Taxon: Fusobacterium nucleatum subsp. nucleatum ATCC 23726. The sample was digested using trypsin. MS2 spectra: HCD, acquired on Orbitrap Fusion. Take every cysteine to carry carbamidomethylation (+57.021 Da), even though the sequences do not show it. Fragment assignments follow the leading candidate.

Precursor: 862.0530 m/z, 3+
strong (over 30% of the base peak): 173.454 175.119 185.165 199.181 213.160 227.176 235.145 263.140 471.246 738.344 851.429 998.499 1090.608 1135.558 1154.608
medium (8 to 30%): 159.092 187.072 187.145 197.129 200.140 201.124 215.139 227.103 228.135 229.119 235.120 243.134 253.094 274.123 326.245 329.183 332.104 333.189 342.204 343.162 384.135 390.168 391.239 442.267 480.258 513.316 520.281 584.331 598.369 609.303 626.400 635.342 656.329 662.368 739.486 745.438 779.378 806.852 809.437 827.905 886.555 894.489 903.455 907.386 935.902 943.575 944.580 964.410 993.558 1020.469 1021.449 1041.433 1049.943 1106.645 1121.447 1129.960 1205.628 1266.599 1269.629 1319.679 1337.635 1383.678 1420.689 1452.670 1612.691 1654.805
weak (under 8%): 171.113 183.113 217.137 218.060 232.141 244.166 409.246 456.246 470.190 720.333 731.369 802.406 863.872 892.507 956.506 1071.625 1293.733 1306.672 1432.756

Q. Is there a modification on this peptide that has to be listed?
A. No modification to report.

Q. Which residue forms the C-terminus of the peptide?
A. Residue: arginine (R).

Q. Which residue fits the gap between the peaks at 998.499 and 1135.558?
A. The match is histidine (H): gap 137.059, residue mass 137.059.

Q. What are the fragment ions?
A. 213.160 b2, 185.165 a2, 998.499 y8, 1135.558 y9, 851.429 y7, 738.344 y6, 175.119 y1, 480.258 y4, 609.303 y5, 1266.599 y10, 1337.635 y11, 964.410 y17++, 1049.943 y19++, 907.386 y15++, 1452.670 y12, 1129.960 y20++, 1041.433 y19-NH3++, 333.189 y3, 806.852 y13++, 935.902 y16++, 1121.447 y20-NH3++, 326.245 b3, 332.104 int. CGN, 1612.691 y13, 863.872 y14++, 720.333 y6-H2O, 232.141 y2

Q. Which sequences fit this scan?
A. VLICGNGGSNCDAMHFIEEFTGR
Estimated confidence: 99%
Alternatives: -